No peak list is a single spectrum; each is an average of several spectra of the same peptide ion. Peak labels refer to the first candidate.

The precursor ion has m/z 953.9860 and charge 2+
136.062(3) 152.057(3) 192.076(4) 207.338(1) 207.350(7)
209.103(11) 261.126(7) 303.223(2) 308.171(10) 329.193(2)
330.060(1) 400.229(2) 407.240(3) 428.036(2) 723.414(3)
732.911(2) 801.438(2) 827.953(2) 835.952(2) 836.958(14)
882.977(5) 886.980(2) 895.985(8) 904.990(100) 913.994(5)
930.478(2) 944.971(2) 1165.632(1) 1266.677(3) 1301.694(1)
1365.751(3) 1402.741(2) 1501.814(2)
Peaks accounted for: {"329.193": "y3", "400.229": "y4", "209.103": "b2", "930.478": "b9-H2O", "904.990": "parent-H3PO4^2", "944.971": "parent-H2O^2", "308.171": "int. AHV", "407.240": "int. AHVV"}
Candidates:
1) HAHVVTTTTH[Phospho]KTLAGPR, probability 60%

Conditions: In terms of species, the sample is from Escherichia coli. The data were collected using HCD fragmentation.